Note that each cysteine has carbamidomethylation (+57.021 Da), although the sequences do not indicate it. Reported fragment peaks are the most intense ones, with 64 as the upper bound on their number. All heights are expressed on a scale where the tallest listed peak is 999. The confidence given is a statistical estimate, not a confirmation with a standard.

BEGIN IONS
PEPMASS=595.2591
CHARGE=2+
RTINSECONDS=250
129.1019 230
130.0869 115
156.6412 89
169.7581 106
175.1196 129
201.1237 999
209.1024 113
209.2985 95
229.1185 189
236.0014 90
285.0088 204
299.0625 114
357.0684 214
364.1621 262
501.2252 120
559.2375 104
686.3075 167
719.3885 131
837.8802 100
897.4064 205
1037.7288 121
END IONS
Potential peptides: {"DIM[Oxidation]QNAHGCK": "strong, 90%"}
Mods: oxidation on M3; Formula: C46H76N16O17S2; Precursor error: +1.7 ppm; Bonds covered: 4 of 9; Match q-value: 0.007; Observed mass: 1188.504 Da; Residues whose order the peaks leave open: D1-I2, M3-Q4, N5-A6, G8-K10
Identified fragments:
* 129.1019 = y1-H2O
* 130.0869 = y1-NH3
* 201.1237 = a2
* 209.1024 = AH internal
* 229.1185 = b2
* 364.1621 = y3
* 501.2252 = y4
* 686.3075 = y6

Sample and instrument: Conditions of this sample: organism: Clostridium kluyveri-dominated enrichment culture; material: cell pellet; medium: mineral medium. The peptides come from proteins digested with trypsin. The mass spectrometer used was Q Exactive, with HCD as the fragmentation method.